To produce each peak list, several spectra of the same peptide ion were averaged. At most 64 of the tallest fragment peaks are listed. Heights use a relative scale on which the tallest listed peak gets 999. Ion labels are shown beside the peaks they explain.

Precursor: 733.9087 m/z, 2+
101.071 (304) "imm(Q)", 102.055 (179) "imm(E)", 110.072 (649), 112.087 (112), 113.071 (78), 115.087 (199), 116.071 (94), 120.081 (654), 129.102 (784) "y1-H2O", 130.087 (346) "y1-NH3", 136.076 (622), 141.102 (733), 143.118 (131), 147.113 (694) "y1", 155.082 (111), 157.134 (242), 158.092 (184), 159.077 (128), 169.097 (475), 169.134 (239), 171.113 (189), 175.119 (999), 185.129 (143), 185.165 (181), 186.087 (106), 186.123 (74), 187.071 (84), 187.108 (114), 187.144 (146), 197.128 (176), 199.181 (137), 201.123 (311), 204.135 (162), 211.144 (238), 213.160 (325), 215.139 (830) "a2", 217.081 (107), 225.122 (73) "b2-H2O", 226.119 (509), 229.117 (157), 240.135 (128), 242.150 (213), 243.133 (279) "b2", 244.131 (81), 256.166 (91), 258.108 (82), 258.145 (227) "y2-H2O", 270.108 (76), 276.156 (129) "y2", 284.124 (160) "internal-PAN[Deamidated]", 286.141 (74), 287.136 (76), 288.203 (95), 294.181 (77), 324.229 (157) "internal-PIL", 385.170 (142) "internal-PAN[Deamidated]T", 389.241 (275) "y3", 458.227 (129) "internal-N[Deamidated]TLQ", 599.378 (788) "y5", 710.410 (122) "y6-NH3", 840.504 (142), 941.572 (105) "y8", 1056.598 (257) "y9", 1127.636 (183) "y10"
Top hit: LEPAN[Deamidated]TLQPILEK
Confidence in the match: near certain
Mods: deamidation on N5 | Calculated mass: 1465.8028 Da | Source protein: Bifunctional protein TrpGD (trpGD, P00904) | Position in protein: 194-206 | Protein's organism: Escherichia coli | Stretches of unproven order: L1-E2, T6-Q8, P9-I10

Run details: Species: Escherichia coli. Method used for fragmentation: HCD.